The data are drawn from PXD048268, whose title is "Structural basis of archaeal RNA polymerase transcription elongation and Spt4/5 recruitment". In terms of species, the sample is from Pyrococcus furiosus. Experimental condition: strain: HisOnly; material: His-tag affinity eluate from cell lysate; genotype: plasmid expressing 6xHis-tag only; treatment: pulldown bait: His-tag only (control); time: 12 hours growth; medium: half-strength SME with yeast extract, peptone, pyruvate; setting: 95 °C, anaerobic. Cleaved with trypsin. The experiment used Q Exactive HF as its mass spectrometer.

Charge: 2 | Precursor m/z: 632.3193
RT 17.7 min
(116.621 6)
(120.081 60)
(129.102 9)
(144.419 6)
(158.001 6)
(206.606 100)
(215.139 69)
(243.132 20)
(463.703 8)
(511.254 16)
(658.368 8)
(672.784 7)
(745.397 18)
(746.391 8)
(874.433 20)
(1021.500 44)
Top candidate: EIFESNRPGSK
Reliability: probable
Mods: none | Formula: C54H86N16O19 | Calculated monoisotopic mass: 1262.6255 Da | Mass error: -1.2 ppm | Share of listed intensity explained: 63% | Cleavages seen: 3 of 10 | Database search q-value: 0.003 | Precursor neutral mass: 1262.624 Da | Stretches of unproven order: E1-I2, S5-K11
Ion assignments: 745.397: y7; 874.433: y8; 1021.500: y9; 511.254: y9^2+; 243.132: b2; 129.102: y1-H2O; 215.139: a2; 120.081: Imm-F